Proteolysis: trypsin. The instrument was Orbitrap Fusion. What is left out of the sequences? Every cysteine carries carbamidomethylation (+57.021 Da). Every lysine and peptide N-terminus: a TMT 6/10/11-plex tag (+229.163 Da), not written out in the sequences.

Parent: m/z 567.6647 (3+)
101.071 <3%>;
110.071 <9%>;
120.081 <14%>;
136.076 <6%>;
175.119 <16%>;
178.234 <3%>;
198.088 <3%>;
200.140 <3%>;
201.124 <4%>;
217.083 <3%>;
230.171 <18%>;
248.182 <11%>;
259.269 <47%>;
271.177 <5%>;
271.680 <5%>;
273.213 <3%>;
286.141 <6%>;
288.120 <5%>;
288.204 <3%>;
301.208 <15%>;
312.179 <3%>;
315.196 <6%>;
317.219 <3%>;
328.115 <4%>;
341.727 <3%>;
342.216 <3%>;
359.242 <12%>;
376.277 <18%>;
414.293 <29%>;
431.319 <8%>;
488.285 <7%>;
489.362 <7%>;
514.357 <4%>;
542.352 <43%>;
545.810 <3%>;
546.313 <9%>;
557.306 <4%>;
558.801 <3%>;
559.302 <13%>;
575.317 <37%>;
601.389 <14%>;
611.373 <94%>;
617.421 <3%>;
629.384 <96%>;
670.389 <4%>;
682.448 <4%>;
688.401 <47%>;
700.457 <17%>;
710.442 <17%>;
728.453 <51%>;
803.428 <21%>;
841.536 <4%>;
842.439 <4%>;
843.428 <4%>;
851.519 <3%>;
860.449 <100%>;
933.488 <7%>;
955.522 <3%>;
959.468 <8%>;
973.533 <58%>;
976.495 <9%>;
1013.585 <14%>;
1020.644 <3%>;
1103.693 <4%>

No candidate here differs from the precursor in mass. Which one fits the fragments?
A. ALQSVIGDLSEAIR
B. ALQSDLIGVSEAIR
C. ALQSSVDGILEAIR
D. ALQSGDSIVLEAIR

Choose A, ALQSVIGDLSEAIR.

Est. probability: 0.99
Annotation: 175.119 (y1+), 288.204 (y2+), 359.242 (y3+), 488.285 (y4+), 575.317 (y5+), 688.401 (y6+), 803.428 (y7+), 860.449 (y8+), 973.533 (y9+), 301.208 (b1+), 414.293 (b2+), 542.352 (b3+), 629.384 (b4+), 728.453 (b5+), 841.536 (b6+), 1013.585 (b8+), 271.177 (y2-NH3+), 342.216 (y3-NH3+), 557.306 (y5-H2O+), 670.389 (y6-H2O+), 842.439 (y8-H2O+), 843.428 (y8-NH3+), 955.522 (y9-H2O+), 611.373 (b4-H2O+), 710.442 (b5-H2O+), 273.213 (a1+), 514.357 (a3+), 601.389 (a4+), 700.457 (a5+), 201.124 (internal-LS), 217.083 (internal-SE), 286.141 (internal-IGD), 288.120 (internal-SEA), 101.071 (imm. Q), 230.171 (whole tag)